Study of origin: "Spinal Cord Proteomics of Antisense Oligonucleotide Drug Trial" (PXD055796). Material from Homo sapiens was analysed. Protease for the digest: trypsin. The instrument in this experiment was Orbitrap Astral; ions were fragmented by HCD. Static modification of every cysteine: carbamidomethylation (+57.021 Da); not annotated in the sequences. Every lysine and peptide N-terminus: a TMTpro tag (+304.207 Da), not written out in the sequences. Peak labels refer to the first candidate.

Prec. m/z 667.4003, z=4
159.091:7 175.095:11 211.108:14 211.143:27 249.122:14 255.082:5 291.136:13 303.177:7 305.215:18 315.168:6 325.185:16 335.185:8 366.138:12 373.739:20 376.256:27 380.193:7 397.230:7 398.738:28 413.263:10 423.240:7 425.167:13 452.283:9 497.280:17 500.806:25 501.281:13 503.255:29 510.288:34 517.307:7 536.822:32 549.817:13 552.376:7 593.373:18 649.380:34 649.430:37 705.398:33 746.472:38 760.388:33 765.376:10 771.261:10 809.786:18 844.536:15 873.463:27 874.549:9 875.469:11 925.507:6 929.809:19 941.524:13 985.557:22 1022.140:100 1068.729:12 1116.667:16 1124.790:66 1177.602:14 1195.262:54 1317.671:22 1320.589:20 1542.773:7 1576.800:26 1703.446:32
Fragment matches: y2 = 552.376 | y3 = 649.430 | y4 = 746.472 | y4^2+ = 373.739 | b3 = 760.388 | b4 = 873.463 | imm(W) = 159.091 | tag ion = 305.215
Possible identities:
  YYELLLVNPIWLVPPTK	0.85
Formula: C119[13C]14H206N22[15N]4O30; Monoisotopic mass: 2665.5744 Da; Mass error: -0.9 ppm; Matched intensity: 16%; Bond coverage: 5 of 16; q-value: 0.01; Protein: Chloride channel CLIC-like protein 1 (CLCC1, Q96S66); Position in protein: 282-298; Taxon: Homo sapiens; Precursor neutral mass: 2665.572 Da